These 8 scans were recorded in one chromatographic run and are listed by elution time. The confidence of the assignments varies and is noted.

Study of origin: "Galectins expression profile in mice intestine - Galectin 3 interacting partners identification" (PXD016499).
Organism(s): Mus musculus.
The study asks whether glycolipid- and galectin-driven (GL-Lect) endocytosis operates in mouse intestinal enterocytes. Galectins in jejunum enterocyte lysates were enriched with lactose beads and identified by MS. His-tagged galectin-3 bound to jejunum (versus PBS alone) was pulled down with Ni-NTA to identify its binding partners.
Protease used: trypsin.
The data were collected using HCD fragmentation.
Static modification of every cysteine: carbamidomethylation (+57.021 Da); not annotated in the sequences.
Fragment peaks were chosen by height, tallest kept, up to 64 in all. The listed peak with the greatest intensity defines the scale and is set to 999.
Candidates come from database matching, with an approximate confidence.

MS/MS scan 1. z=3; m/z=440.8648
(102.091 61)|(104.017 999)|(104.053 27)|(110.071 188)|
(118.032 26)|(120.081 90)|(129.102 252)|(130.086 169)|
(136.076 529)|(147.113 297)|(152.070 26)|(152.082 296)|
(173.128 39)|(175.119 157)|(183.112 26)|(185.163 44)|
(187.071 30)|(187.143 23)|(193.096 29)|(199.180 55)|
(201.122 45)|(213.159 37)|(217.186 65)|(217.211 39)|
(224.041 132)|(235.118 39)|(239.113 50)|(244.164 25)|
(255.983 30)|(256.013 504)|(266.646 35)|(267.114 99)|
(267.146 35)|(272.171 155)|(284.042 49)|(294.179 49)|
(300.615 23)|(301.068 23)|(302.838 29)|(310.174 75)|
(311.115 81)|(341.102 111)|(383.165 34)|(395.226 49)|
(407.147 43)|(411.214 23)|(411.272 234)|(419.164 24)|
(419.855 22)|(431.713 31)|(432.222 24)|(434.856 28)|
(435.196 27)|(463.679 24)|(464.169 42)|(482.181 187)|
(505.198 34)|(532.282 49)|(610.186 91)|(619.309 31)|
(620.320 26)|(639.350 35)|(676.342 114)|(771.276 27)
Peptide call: (+26)-HM(ox)NGYGSHTFK (moderate); alternatively (+26)-H(ox)MNGYGSHTFK (very low)
Fragment ions for the leading candidate:
(102.091 61) (?)|(104.017 999) (?)|(104.053 27) (immonium M)|(110.071 188) (immonium H)|
(118.032 26) (?)|(120.081 90) (immonium F)|(129.102 252) (y1-H2O)|(130.086 169) (y1-NH3)|
(136.076 529) (immonium Y)|(147.113 297) (y1)|(152.070 26) (?)|(152.082 296) (?)|
(173.128 39) (?)|(175.119 157) (?)|(183.112 26) (?)|(185.163 44) (?)|
(187.071 30) (?)|(187.143 23) (?)|(193.096 29) (?)|(199.180 55) (?)|
(201.122 45) (?)|(213.159 37) (?)|(217.186 65) (?)|(217.211 39) (?)|
(224.041 132) (?)|(235.118 39) (?)|(239.113 50) (?)|(244.164 25) (?)|
(255.983 30) (?)|(256.013 504) (?)|(266.646 35) (y4 2+)|(267.114 99) (?)|
(267.146 35) (?)|(272.171 155) (?)|(284.042 49) (?)|(294.179 49) (y2)|
(300.615 23) (?)|(301.068 23) (?)|(302.838 29) (?)|(310.174 75) (?)|
(311.115 81) (b2)|(341.102 111) (?)|(383.165 34) (GSHT internal)|(395.226 49) (y3)|
(407.147 43) (b3-H2O)|(411.214 23) (?)|(411.272 234) (?)|(419.164 24) (?)|
(419.855 22) (?)|(431.713 31) (?)|(432.222 24) (?)|(434.856 28) (parent-H2O 3+)|
(435.196 27) (?)|(463.679 24) (b8 2+)|(464.169 42) (b4-H2O)|(482.181 187) (b4)|
(505.198 34) (b9-H2O 2+)|(532.282 49) (y4)|(610.186 91) (?)|(619.309 31) (y5)|
(620.320 26) (?)|(639.350 35) (?)|(676.342 114) (y6)|(771.276 27) (b7-H2O)

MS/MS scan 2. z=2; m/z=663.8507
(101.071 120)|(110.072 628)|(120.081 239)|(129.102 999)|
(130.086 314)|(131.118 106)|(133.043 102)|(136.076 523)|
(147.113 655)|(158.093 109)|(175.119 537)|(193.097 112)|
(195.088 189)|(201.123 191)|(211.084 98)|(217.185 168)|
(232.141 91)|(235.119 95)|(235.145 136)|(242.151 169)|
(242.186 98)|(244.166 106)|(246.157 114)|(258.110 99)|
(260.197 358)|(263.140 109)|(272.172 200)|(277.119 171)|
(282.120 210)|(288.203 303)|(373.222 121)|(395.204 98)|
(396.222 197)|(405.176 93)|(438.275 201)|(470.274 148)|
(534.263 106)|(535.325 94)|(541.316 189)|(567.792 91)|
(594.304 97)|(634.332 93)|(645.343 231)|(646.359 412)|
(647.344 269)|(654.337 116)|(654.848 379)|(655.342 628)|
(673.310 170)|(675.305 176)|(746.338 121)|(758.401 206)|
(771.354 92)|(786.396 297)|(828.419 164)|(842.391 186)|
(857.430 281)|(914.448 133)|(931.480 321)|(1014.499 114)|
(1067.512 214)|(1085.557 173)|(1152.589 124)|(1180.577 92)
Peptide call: RLCENIAGH(ox)LK (high)
PTMs: oxidation on H9; Precursor error: -0.4 ppm; Residues whose order the peaks leave open: R1-N5
Fragment ions:
(101.071 120) (?)|(110.072 628) (immonium H)|(120.081 239) (?)|(129.102 999) (y1-H2O)|
(130.086 314) (y1-NH3)|(131.118 106) (?)|(133.043 102) (immonium C(cam))|(136.076 523) (?)|
(147.113 655) (y1)|(158.093 109) (?)|(175.119 537) (?)|(193.097 112) (?)|
(195.088 189) (?)|(201.123 191) (?)|(211.084 98) (?)|(217.185 168) (?)|
(232.141 91) (?)|(235.119 95) (?)|(235.145 136) (?)|(242.151 169) (IAG internal)|
(242.186 98) (y2-H2O)|(244.166 106) (?)|(246.157 114) (?)|(258.110 99) (?)|
(260.197 358) (y2)|(263.140 109) (?)|(272.172 200) (?)|(277.119 171) (?)|
(282.120 210) (AGH(ox) internal)|(288.203 303) (?)|(373.222 121) (?)|(395.204 98) (IAGH(ox) internal)|
(396.222 197) (y3-NH3)|(405.176 93) (?)|(438.275 201) (?)|(470.274 148) (y4)|
(534.263 106) (b9 2+)|(535.325 94) (?)|(541.316 189) (y5)|(567.792 91) (?)|
(594.304 97) (?)|(634.332 93) (?)|(645.343 231) (?)|(646.359 412) (?)|
(647.344 269) (?)|(654.337 116) (?)|(654.848 379) (parent-H2O 2+)|(655.342 628) (parent-NH3 2+)|
(673.310 170) (b5)|(675.305 176) (?)|(746.338 121) (?)|(758.401 206) (a6)|
(771.354 92) (?)|(786.396 297) (b6)|(828.419 164) (?)|(842.391 186) (?)|
(857.430 281) (b7)|(914.448 133) (b8)|(931.480 321) (?)|(1014.499 114) (?)|
(1067.512 214) (b9)|(1085.557 173) (?)|(1152.589 124) (y10-H2O)|(1180.577 92) (b10)

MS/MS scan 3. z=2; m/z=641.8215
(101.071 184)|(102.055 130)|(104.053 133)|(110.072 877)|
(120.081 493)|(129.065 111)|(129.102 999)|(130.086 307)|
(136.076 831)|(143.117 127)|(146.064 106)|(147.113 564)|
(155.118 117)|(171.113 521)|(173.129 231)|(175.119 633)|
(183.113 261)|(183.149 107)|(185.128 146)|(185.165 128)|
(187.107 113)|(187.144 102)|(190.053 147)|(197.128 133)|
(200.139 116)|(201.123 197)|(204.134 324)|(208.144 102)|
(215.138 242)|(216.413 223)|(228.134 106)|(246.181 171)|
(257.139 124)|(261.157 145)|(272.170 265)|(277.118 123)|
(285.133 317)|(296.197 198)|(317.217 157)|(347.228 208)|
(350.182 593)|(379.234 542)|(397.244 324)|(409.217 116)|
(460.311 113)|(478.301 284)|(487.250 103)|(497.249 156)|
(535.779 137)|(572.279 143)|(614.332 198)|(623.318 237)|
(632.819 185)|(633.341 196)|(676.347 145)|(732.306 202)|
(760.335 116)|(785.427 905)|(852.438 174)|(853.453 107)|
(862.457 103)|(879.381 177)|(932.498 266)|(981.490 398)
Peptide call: (ac)-MKETAEAYLGK (high)
PTMs: acetylation on the N-terminus; Precursor error: +0.7 ppm; Protein match: Endoplasmic reticulum chaperone BiP (Hspa5, P20029); Residues whose order the peaks leave open: M1-K2, T4-Y8
Fragment ions:
(101.071 184) (?)|(102.055 130) (immonium E)|(104.053 133) (immonium M)|(110.072 877) (?)|
(120.081 493) (?)|(129.065 111) (?)|(129.102 999) (y1-H2O)|(130.086 307) (y1-NH3)|
(136.076 831) (immonium Y)|(143.117 127) (?)|(146.064 106) (a1)|(147.113 564) (y1)|
(155.118 117) (?)|(171.113 521) (?)|(173.129 231) (?)|(175.119 633) (?)|
(183.113 261) (?)|(183.149 107) (?)|(185.128 146) (?)|(185.165 128) (?)|
(187.107 113) (y2-NH3)|(187.144 102) (?)|(190.053 147) (?)|(197.128 133) (?)|
(200.139 116) (?)|(201.123 197) (?)|(204.134 324) (y2)|(208.144 102) (?)|
(215.138 242) (?)|(216.413 223) (?)|(228.134 106) (?)|(246.181 171) (?)|
(257.139 124) (?)|(261.157 145) (?)|(272.170 265) (?)|(277.118 123) (?)|
(285.133 317) (?)|(296.197 198) (?)|(317.217 157) (y3)|(347.228 208) (?)|
(350.182 593) (?)|(379.234 542) (?)|(397.244 324) (?)|(409.217 116) (?)|
(460.311 113) (?)|(478.301 284) (?)|(487.250 103) (?)|(497.249 156) (?)|
(535.779 137) (?)|(572.279 143) (?)|(614.332 198) (?)|(623.318 237) (?)|
(632.819 185) (parent-H2O 2+)|(633.341 196) (?)|(676.347 145) (?)|(732.306 202) (?)|
(760.335 116) (?)|(785.427 905) (?)|(852.438 174) (y8)|(853.453 107) (?)|
(862.457 103) (?)|(879.381 177) (?)|(932.498 266) (?)|(981.490 398) (y9)

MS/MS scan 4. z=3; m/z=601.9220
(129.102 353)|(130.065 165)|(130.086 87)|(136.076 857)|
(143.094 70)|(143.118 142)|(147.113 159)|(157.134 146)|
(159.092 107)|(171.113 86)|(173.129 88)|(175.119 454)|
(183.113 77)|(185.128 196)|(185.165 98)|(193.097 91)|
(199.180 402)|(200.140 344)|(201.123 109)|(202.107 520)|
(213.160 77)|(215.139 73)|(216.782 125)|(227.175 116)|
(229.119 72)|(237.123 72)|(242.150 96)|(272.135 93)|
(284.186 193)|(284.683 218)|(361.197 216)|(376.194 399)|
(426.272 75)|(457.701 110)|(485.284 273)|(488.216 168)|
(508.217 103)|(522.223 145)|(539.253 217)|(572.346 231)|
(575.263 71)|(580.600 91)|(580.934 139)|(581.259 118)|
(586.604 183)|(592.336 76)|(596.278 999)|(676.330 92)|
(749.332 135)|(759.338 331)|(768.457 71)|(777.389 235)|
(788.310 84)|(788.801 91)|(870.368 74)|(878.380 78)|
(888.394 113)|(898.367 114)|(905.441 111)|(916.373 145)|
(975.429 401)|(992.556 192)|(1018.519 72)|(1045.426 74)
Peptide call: LISWYDNEYGYSNR with an aluminium ion in place of three protons (+23.958 Da); the site is not settled (high)
Fragment ions:
(129.102 353) (?)|(130.065 165) (?)|(130.086 87) (?)|(136.076 857) (immonium Y)|
(143.094 70) (?)|(143.118 142) (?)|(147.113 159) (?)|(157.134 146) (?)|
(159.092 107) (immonium W)|(171.113 86) (?)|(173.129 88) (?)|(175.119 454) (y1)|
(183.113 77) (?)|(185.128 196) (?)|(185.165 98) (?)|(193.097 91) (?)|
(199.180 402) (a2)|(200.140 344) (?)|(201.123 109) (?)|(202.107 520) (?)|
(213.160 77) (?)|(215.139 73) (?)|(216.782 125) (?)|(227.175 116) (b2)|
(229.119 72) (?)|(237.123 72) (?)|(242.150 96) (?)|(272.135 93) (y2-NH3)|
(284.186 193) (?)|(284.683 218) (?)|(361.197 216) (?)|(376.194 399) (y3)|
(426.272 75) (?)|(457.701 110) (?)|(485.284 273) (?)|(488.216 168) (?)|
(508.217 103) (?)|(522.223 145) (y4-NH3)|(539.253 217) (y4)|(572.346 231) (?)|
(575.263 71) (?)|(580.600 91) (?)|(580.934 139) (?)|(581.259 118) (?)|
(586.604 183) (?)|(592.336 76) (?)|(596.278 999) (y5)|(676.330 92) (?)|
(749.332 135) (?)|(759.338 331) (y6)|(768.457 71) (?)|(777.389 235) (?)|
(788.310 84) (?)|(788.801 91) (?)|(870.368 74) (y7-H2O)|(878.380 78) (?)|
(888.394 113) (y7)|(898.367 114) (b7-H2O)|(905.441 111) (?)|(916.373 145) (b7)|
(975.429 401) (?)|(992.556 192) (?)|(1018.519 72) (?)|(1045.426 74) (b8)

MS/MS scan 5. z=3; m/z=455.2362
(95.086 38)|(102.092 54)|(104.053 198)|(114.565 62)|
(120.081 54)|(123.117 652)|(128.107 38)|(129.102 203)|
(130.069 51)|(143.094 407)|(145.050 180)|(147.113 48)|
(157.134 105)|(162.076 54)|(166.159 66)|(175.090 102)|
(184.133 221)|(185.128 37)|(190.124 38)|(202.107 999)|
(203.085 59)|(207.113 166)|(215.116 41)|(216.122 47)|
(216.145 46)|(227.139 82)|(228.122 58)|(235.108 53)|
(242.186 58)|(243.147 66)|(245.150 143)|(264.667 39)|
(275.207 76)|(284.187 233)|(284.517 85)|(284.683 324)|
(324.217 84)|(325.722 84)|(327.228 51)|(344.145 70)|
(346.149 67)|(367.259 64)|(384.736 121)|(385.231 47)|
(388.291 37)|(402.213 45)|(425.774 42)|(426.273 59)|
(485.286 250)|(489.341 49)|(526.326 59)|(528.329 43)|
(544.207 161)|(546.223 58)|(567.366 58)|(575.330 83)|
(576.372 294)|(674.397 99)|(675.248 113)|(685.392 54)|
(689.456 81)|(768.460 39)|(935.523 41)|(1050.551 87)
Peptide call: M(ox)ALD(-h2o)DMISTLKK (very low); alternatively MALD(-h2o)DM(ox)ISTLKK (very low)
Fragment ions for the leading candidate:
(95.086 38) (?)|(102.092 54) (?)|(104.053 198) (immonium M)|(114.565 62) (?)|
(120.081 54) (?)|(123.117 652) (?)|(128.107 38) (?)|(129.102 203) (y1-H2O)|
(130.069 51) (?)|(143.094 407) (?)|(145.050 180) (?)|(147.113 48) (y1)|
(157.134 105) (?)|(162.076 54) (?)|(166.159 66) (?)|(175.090 102) (?)|
(184.133 221) (?)|(185.128 37) (?)|(190.124 38) (?)|(202.107 999) (?)|
(203.085 59) (?)|(207.113 166) (?)|(215.116 41) (?)|(216.122 47) (?)|
(216.145 46) (?)|(227.139 82) (?)|(228.122 58) (?)|(235.108 53) (?)|
(242.186 58) (?)|(243.147 66) (?)|(245.150 143) (?)|(264.667 39) (?)|
(275.207 76) (y2)|(284.187 233) (?)|(284.517 85) (?)|(284.683 324) (?)|
(324.217 84) (?)|(325.722 84) (?)|(327.228 51) (?)|(344.145 70) (?)|
(346.149 67) (?)|(367.259 64) (?)|(384.736 121) (?)|(385.231 47) (?)|
(388.291 37) (y3)|(402.213 45) (?)|(425.774 42) (?)|(426.273 59) (?)|
(485.286 250) (?)|(489.341 49) (y4)|(526.326 59) (?)|(528.329 43) (?)|
(544.207 161) (b5)|(546.223 58) (?)|(567.366 58) (?)|(575.330 83) (?)|
(576.372 294) (y5)|(674.397 99) (?)|(675.248 113) (b6)|(685.392 54) (?)|
(689.456 81) (y6)|(768.460 39) (?)|(935.523 41) (y8)|(1050.551 87) (?)

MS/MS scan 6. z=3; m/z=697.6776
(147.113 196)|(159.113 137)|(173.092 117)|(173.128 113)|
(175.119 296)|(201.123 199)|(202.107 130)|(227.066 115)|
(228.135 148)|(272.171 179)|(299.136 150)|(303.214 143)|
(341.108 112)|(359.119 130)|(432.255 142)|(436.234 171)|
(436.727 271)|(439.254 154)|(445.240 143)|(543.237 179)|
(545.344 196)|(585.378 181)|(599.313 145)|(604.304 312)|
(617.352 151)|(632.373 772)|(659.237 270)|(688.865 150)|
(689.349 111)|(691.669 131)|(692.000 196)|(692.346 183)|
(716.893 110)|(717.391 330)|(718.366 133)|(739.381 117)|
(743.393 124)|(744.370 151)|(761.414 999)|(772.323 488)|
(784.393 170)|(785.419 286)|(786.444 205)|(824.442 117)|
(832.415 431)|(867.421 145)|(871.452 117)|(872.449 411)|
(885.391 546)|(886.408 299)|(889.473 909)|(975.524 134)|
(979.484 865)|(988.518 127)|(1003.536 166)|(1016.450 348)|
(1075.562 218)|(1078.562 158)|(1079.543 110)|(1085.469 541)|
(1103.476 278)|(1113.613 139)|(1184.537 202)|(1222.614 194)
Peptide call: (ac)-DSNYHLLMSVQESLERK (high)
PTMs: acetylation on the N-terminus; Precursor error: +0.3 ppm; Protein match: Glutamate dehydrogenase 1, mitochondrial (Glud1, P26443); Residues whose order the peaks leave open: D1-N3, L7-M8
Fragment ions:
(147.113 196) (y1)|(159.113 137) (?)|(173.092 117) (?)|(173.128 113) (SL-CO internal)|
(175.119 296) (?)|(201.123 199) (SL internal)|(202.107 130) (?)|(227.066 115) (b2-H2O)|
(228.135 148) (VQ internal)|(272.171 179) (?)|(299.136 150) (?)|(303.214 143) (y2)|
(341.108 112) (b3-H2O)|(359.119 130) (b3)|(432.255 142) (y3)|(436.234 171) (y7-H2O 2+)|
(436.727 271) (y7-NH3 2+)|(439.254 154) (?)|(445.240 143) (y7 2+)|(543.237 179) (b9-H2O 2+)|
(545.344 196) (y4)|(585.378 181) (?)|(599.313 145) (?)|(604.304 312) (?)|
(617.352 151) (?)|(632.373 772) (y5)|(659.237 270) (b5)|(688.865 150) (?)|
(689.349 111) (?)|(691.669 131) (parent-H2O 3+)|(692.000 196) (parent-NH3 3+)|(692.346 183) (?)|
(716.893 110) (y12 2+)|(717.391 330) (?)|(718.366 133) (?)|(739.381 117) (?)|
(743.393 124) (y6-H2O)|(744.370 151) (?)|(761.414 999) (y6)|(772.323 488) (b6)|
(784.393 170) (?)|(785.419 286) (y13 2+)|(786.444 205) (?)|(824.442 117) (?)|
(832.415 431) (?)|(867.421 145) (?)|(871.452 117) (y7-H2O)|(872.449 411) (y7-NH3)|
(885.391 546) (?)|(886.408 299) (?)|(889.473 909) (y7)|(975.524 134) (?)|
(979.484 865) (?)|(988.518 127) (?)|(1003.536 166) (?)|(1016.450 348) (b8)|
(1075.562 218) (y9)|(1078.562 158) (?)|(1079.543 110) (?)|(1085.469 541) (b9-H2O)|
(1103.476 278) (b9)|(1113.613 139) (?)|(1184.537 202) (b10-H2O)|(1222.614 194) (?)

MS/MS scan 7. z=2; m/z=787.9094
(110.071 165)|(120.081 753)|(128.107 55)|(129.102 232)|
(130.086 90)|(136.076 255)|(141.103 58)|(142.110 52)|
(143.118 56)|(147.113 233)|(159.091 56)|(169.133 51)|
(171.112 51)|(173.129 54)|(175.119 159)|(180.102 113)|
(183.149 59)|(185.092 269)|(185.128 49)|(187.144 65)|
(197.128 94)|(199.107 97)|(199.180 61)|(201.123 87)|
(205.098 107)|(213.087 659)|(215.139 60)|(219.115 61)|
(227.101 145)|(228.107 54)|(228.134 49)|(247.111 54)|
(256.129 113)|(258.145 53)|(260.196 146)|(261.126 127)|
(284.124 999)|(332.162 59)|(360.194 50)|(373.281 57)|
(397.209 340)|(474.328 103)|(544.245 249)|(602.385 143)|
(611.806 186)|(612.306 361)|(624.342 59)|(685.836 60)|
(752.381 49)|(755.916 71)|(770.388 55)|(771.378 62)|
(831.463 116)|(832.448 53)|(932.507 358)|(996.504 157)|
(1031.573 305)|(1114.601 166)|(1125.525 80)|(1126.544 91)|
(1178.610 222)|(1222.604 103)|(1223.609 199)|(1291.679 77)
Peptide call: (+26)-DAALM(ox)VTNDGATILK (high)
PTMs: an acetaldehyde adduct on the N-terminus and oxidation on M5; Precursor error: +1.3 ppm; Protein match: T-complex protein 1 subunit beta (Cct2, P80314); Residues whose order the peaks leave open: D1-A2, N8-D9, G10-A11
Fragment ions:
(110.071 165) (?)|(120.081 753) (?)|(128.107 55) (?)|(129.102 232) (y1-H2O)|
(130.086 90) (y1-NH3)|(136.076 255) (?)|(141.103 58) (?)|(142.110 52) (?)|
(143.118 56) (?)|(147.113 233) (y1)|(159.091 56) (?)|(169.133 51) (?)|
(171.112 51) (?)|(173.129 54) (VT-CO internal)|(175.119 159) (?)|(180.102 113) (?)|
(183.149 59) (?)|(185.092 269) (a2)|(185.128 49) (AL internal)|(187.144 65) (TI-CO internal)|
(197.128 94) (TI-H2O internal)|(199.107 97) (?)|(199.180 61) (?)|(201.123 87) (VT internal)|
(205.098 107) (?)|(213.087 659) (b2)|(215.139 60) (TI internal)|(219.115 61) (M(ox)V-CO internal)|
(227.101 145) (?)|(228.107 54) (?)|(228.134 49) (?)|(247.111 54) (M(ox)V internal)|
(256.129 113) (a3)|(258.145 53) (?)|(260.196 146) (y2)|(261.126 127) (LM(ox) internal)|
(284.124 999) (b3)|(332.162 59) (ALM(ox) internal)|(360.194 50) (LM(ox)V internal)|(373.281 57) (y3)|
(397.209 340) (b4)|(474.328 103) (y4)|(544.245 249) (b5)|(602.385 143) (y6)|
(611.806 186) (?)|(612.306 361) (?)|(624.342 59) (?)|(685.836 60) (?)|
(752.381 49) (?)|(755.916 71) (?)|(770.388 55) (?)|(771.378 62) (?)|
(831.463 116) (y8)|(832.448 53) (?)|(932.507 358) (y9)|(996.504 157) (?)|
(1031.573 305) (y10)|(1114.601 166) (?)|(1125.525 80) (?)|(1126.544 91) (?)|
(1178.610 222) (y11)|(1222.604 103) (?)|(1223.609 199) (?)|(1291.679 77) (y12)

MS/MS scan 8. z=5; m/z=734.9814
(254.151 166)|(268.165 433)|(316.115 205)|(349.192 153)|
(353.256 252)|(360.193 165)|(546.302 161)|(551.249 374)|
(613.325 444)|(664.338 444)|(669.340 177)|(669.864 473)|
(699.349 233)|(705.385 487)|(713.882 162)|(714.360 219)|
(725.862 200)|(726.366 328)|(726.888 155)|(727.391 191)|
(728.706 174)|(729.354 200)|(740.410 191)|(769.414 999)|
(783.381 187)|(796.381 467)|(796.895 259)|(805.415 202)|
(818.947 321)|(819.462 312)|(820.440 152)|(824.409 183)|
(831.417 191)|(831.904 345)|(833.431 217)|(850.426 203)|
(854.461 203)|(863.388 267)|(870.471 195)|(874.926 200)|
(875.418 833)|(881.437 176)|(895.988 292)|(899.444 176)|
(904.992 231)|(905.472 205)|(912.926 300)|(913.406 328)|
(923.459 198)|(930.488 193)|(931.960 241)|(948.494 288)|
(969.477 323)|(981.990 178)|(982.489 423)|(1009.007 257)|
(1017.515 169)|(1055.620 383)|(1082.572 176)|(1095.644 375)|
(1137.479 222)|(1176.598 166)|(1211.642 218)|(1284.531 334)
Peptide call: KQSKPVTTPEEIAQVATISAN(deam)GDKDIGNIISDAMK (high)
PTMs: deamidation on N21; Precursor error: -1.8 ppm; Protein match: 60 kDa heat shock protein, mitochondrial (Hspd1, P63038); Residues whose order the peaks leave open: K1-E11, N21-K24, D25-I26, G27-I29, S31-D32, A33-K35
Fragment ions:
(254.151 166) (?)|(268.165 433) (?)|(316.115 205) (?)|(349.192 153) (y3)|
(353.256 252) (?)|(360.193 165) (?)|(546.302 161) (b15 3+)|(551.249 374) (y5)|
(613.325 444) (b11 2+)|(664.338 444) (y6)|(669.340 177) (?)|(669.864 473) (b12 2+)|
(699.349 233) (?)|(705.385 487) (b13 2+)|(713.882 162) (?)|(714.360 219) (?)|
(725.862 200) (?)|(726.366 328) (?)|(726.888 155) (?)|(727.391 191) (?)|
(728.706 174) (?)|(729.354 200) (?)|(740.410 191) (?)|(769.414 999) (b14 2+)|
(783.381 187) (?)|(796.381 467) (y15 2+)|(796.895 259) (?)|(805.415 202) (?)|
(818.947 321) (b15 2+)|(819.462 312) (?)|(820.440 152) (?)|(824.409 183) (?)|
(831.417 191) (?)|(831.904 345) (y16 2+)|(833.431 217) (?)|(850.426 203) (?)|
(854.461 203) (b16 2+)|(863.388 267) (?)|(870.471 195) (?)|(874.926 200) (?)|
(875.418 833) (y17 2+)|(881.437 176) (?)|(895.988 292) (b17-H2O 2+)|(899.444 176) (?)|
(904.992 231) (b17 2+)|(905.472 205) (?)|(912.926 300) (?)|(913.406 328) (?)|
(923.459 198) (y18-NH3 2+)|(930.488 193) (?)|(931.960 241) (y18 2+)|(948.494 288) (y9)|
(969.477 323) (?)|(981.990 178) (?)|(982.489 423) (y19 2+)|(1009.007 257) (y20-H2O 2+)|
(1017.515 169) (?)|(1055.620 383) (?)|(1082.572 176) (?)|(1095.644 375) (?)|
(1137.479 222) (?)|(1176.598 166) (y11)|(1211.642 218) (?)|(1284.531 334) (?)